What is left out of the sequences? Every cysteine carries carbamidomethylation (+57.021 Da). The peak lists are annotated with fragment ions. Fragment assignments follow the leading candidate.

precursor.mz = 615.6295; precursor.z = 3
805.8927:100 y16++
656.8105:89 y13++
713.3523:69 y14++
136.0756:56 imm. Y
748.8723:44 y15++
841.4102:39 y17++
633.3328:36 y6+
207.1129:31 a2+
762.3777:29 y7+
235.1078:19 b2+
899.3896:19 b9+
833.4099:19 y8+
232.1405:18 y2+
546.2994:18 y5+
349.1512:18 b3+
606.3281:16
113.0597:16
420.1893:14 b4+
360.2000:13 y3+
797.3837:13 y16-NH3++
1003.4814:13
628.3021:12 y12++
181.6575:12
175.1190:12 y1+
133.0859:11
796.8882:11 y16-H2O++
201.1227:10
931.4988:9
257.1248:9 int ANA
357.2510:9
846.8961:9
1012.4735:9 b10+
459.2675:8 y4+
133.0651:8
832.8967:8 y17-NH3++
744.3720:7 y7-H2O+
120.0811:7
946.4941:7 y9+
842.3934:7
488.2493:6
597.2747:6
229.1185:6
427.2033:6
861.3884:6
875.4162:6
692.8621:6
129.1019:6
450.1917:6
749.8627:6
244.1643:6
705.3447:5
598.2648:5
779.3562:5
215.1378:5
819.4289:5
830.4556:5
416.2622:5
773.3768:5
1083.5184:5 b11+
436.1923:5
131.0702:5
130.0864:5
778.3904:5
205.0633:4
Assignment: YANAIGSAELAESSVQGR plus a sodium ion in place of a proton (+21.982 Da), site not determined
Conf.: probable, 90%
Next best: none
Observed mass: 1843.867 Da

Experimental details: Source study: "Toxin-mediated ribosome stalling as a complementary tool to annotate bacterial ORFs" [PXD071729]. The origin of the sample is Mycobacterium tuberculosis H37Rv. The protease used was trypsin. Mass spectrometer used: Orbitrap Eclipse.